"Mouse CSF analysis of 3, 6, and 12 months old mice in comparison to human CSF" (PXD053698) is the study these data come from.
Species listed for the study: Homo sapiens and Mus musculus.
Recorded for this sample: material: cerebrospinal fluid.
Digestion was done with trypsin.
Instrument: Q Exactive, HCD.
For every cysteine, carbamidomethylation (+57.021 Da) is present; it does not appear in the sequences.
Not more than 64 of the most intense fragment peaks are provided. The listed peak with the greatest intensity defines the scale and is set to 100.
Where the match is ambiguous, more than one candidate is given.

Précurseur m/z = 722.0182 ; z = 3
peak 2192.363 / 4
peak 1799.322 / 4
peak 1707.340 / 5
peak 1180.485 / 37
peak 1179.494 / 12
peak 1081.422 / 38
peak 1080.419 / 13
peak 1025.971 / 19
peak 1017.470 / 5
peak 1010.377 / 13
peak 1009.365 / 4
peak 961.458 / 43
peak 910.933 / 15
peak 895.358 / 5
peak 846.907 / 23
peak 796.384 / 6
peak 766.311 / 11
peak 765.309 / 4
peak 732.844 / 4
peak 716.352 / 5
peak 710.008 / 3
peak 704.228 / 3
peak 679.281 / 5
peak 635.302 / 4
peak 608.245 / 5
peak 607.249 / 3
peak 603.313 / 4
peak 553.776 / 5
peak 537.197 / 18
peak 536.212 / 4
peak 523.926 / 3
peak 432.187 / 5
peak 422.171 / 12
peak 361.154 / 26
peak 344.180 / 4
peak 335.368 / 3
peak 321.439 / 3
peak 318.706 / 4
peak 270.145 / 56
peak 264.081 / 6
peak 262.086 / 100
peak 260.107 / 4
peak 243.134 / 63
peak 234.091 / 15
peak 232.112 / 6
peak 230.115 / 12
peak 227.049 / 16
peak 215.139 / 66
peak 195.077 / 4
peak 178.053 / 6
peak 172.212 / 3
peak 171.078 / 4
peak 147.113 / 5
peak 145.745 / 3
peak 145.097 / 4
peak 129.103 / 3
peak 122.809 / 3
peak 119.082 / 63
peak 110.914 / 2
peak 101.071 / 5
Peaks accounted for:
- immonium Q, 101.071
- y1-H2O+, 129.103
- y1+, 147.113
- a2+, 215.139
- b2+, 243.134
- b3+, 344.180
- y9++, 553.776
- y10++, 603.313
- y13++, 796.384
- y14++, 846.907
- y15++, 910.933
- y16++, 961.458
- y17-NH3++, 1017.470
- y17++, 1025.971
Putative IDs:
1) IETQTQEEVRDSKENTEK [90%]
Mods: none
Calculated monoisotopic mass: 2163.0291 Da
Error: +1.7 ppm
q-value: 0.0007
Probable co-eluting peptide: TCVADESAANCDK, 2+, precursor 720.79. Ions: b2+ 262.086, b3+ 361.154, y3+ 422.171, y4+ 536.212, y5+ 607.249, y11+ 1179.494